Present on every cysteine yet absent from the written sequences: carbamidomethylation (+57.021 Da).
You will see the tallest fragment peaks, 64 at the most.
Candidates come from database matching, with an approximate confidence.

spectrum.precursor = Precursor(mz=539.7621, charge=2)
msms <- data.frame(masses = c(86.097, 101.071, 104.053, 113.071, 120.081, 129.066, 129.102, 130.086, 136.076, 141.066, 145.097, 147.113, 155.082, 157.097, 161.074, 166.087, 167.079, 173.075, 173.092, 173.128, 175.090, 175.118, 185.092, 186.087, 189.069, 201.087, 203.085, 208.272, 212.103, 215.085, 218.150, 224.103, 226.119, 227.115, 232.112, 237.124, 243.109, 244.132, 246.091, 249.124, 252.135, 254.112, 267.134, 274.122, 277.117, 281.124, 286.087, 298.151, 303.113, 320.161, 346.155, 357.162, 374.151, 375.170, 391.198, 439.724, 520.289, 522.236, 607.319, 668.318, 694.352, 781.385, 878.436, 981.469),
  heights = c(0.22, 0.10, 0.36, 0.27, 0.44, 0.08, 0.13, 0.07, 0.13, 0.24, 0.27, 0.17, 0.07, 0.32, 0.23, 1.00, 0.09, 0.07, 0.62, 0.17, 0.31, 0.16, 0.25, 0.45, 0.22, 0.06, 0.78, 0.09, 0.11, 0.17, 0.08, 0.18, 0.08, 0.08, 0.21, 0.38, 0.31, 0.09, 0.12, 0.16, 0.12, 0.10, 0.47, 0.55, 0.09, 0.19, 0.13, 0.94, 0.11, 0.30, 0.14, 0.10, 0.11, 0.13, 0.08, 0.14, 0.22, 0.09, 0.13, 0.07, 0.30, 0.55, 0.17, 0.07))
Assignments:
175.118	y1
520.289	y4
607.319	y5
694.352	y6
781.385	y7
391.198	y7 2+
878.436	y8
439.724	y8 2+
201.087	b2
173.092	a2
120.081	immonium F
Candidate sequences: {"[Acetyl]-ASPSSSPTFR": "confident, 99%"}
Formula: C46H71N13O17 | Mass error: +0.5 ppm | Bonds covered: 6 of 9 | From protein: Ion transport domain-containing protein (TRPV2, A0ABI7XUU4) | Location: 2-11 | Neutral mass: 1077.510 Da

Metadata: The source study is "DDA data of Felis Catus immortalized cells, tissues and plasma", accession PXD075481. Sample organism: Felis catus. Sample details: material: brain tissue; health: healthy. Enzyme: trypsin. Mass spectrometer: Q Exactive HF. Fragmentation method: HCD.